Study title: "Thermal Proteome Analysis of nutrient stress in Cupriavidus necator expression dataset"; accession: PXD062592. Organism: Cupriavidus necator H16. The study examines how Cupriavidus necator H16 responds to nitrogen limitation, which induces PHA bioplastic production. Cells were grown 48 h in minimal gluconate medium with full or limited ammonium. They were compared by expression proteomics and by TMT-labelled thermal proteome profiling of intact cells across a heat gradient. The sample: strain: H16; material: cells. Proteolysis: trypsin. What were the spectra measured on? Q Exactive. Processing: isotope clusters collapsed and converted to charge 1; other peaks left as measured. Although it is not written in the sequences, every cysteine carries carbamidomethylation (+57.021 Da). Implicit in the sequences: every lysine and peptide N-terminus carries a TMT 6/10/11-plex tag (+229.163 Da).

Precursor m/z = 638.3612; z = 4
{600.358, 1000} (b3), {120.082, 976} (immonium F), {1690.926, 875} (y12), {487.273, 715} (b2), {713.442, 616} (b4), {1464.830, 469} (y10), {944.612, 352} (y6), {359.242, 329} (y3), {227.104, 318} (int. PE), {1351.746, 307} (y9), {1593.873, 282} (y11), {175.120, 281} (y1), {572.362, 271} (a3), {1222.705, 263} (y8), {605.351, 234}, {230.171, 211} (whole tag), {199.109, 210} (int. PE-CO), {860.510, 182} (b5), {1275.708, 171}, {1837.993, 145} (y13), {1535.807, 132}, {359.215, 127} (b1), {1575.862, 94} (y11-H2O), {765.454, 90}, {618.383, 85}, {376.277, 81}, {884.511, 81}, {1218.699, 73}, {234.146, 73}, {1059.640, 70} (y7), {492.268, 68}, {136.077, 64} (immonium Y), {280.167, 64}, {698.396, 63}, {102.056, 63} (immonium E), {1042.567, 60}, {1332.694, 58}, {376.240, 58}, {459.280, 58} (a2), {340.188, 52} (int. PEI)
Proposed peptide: EQIIFPEIEYDKIDALR [almost certain]
Modifications: only the fixed ones | Formula: C112[13C]8H190N24[15N]2O34 | Calculated monoisotopic mass: 2549.4147 Da | Precursor error: +0.4 ppm | Matched intensity: 86% | Bonds covered: 13 of 16 | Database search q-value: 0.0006 | From protein: Large ribosomal subunit protein uL5 (rplE, Q0K631) | Location: 135-151 | Taxon: Cupriavidus necator | Neutral mass: 2549.416 Da | Residues whose order the peaks leave open: K12-D14, A15-L16